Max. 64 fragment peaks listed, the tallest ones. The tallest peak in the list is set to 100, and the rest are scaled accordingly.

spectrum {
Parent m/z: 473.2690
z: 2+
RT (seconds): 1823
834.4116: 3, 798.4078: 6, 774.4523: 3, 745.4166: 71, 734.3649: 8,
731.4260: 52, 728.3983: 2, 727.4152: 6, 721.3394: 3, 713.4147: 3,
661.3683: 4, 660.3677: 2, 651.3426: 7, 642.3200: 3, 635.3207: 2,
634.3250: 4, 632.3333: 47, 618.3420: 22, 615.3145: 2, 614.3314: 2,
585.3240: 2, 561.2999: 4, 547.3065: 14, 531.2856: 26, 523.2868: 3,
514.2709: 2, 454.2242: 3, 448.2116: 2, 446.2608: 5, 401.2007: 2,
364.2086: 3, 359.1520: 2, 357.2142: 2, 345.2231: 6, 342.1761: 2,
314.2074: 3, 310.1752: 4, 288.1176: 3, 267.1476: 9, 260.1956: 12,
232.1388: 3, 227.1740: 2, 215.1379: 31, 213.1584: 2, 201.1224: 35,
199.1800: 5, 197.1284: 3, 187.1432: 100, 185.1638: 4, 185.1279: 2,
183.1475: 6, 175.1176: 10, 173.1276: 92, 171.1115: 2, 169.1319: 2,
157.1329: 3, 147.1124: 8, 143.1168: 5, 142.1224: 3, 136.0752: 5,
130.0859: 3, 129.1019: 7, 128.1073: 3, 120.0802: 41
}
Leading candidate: SILTGEGIR (90%)
Calculated monoisotopic mass: 944.5291 Da | Explained intensity: 61% | Source protein: Mediator of RNA polymerase II transcription subunit 8 (mdt-8, Q9U1W2) | Measured neutral mass: 944.523 Da | Order not fixed by the main ion series: S1-I2, G5-E6, G7-I8
Ions assigned: 175.1176 (y1), 345.2231 (y3), 531.2856 (y5), 632.3333 (y6), 745.4166 (y7), 201.1224 (b2), 314.2074 (b3), 364.2086 (y7-H2O++), 173.1276 (a2), 143.1168 (int GI-CO), 171.1115 (int GI), 187.1432 (int LT-CO), 197.1284 (int LT-H2O), 199.1800 (int IL-CO), 215.1379 (int LT), 227.1740 (int IL), 288.1176 (int TGE), 401.2007 (int LTGE)

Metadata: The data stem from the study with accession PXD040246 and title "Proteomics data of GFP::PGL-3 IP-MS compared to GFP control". Material from Caenorhabditis elegans was analysed. Sample conditions: material: embryos; treatment: heat stress (26 °C); extract: GFP-Trap immunoprecipitation. Enzymatic digestion was performed using trypsin. MS instrument: Orbitrap Exploris 480 | fragmentation: HCD.